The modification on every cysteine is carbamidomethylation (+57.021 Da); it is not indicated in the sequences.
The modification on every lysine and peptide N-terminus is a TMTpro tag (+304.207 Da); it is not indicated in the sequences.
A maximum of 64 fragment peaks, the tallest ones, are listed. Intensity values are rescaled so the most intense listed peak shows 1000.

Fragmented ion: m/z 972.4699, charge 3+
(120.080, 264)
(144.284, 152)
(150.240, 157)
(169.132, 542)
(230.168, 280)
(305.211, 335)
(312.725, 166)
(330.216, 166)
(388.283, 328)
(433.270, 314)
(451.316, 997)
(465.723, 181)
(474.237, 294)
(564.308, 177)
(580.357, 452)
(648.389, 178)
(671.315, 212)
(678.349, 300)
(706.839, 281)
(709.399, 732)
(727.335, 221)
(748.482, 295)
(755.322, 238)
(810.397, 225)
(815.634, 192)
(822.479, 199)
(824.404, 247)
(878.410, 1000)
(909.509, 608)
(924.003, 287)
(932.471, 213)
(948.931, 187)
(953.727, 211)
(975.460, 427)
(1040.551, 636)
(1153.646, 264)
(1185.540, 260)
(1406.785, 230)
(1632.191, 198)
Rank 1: QMNMS[Phospho]PPPGNAGPVIMSIEEK
P(correct): 99%
Lower-ranked matches: none in contention
Molecular formula: C110[13C]14H206N27[15N]4O40PS3
Explained intensity: 53%
Bond coverage: 11 of 20
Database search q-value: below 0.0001
Residues whose order the peaks leave open: M4-A11, G12-V14
Fragment matches:
- 451.316: y1
- 580.357: y2
- 709.399: y3
- 822.479: y4
- 909.509: y5
- 1040.551: y6
- 1153.646: y7
- 1406.785: y10
- 433.270: b1
- 564.308: b2
- 678.349: b3
- 878.410: b5-H3PO4
- 975.460: b6-H3PO4
- 305.211: cleaved tag

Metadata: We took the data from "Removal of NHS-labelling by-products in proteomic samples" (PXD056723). Species listed for the study: Homo sapiens and Bos taurus. Conditions of this sample: strain: Expi293; material: cell line tryptic peptides; treatment: pooled quench conditions; extract: phosphopeptide enriched (Zr IMAC); pooled channels: Tris, hydroxylamine, methylamine quench. Proteins were cut into peptides with trypsin. The instrument in this experiment was Orbitrap Ascend; ions were fragmented by HCD.